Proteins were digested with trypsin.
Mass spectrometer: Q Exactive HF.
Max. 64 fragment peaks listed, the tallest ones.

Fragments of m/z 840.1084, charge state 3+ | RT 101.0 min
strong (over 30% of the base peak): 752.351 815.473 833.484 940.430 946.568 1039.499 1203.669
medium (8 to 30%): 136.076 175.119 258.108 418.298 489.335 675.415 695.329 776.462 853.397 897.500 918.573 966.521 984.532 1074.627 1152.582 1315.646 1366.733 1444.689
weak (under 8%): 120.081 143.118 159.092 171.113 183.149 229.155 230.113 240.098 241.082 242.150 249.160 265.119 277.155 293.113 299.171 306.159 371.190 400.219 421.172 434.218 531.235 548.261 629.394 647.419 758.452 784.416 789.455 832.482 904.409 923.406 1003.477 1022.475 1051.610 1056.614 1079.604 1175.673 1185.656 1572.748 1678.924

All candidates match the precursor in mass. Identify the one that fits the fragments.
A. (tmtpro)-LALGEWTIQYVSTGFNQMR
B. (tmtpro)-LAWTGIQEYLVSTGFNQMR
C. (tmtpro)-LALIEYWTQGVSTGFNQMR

Selected: B, (tmtpro)-LAWTGIQEYLVSTGFNQMR.

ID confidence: very high
Peak identities:
F immonium	120.081
Y immonium	136.076
int GI-CO	143.118
W immonium	159.092
int GI	171.113
y1	175.119
int QE-CO	230.113
int QE-H2O	240.098
int IQ	242.150
int YL-CO	249.160
int QE	258.108
int EY-CO	265.119
int YL	277.155
int EY	293.113
int GIQ	299.171
y2	306.159
int IQE	371.190
int TGIQ	400.219
b1	418.298
int QEY	421.172
y3	434.218
b2	489.335
y4-NH3	531.235
y4	548.261
a3	647.419
b3	675.415
y5	695.329
y6	752.351
b4-H2O	758.452
b4	776.462
b5-H2O	815.473
b5	833.484
y7	853.397
a6	918.573
y8-NH3	923.406
y8	940.430
b6	946.568
y9-NH3	1022.475
y9	1039.499
b7-H2O	1056.614
b7	1074.627
y10	1152.582
a8	1175.673
b8-H2O	1185.656
b8	1203.669
y11	1315.646
b9	1366.733
y12	1444.689
y13	1572.748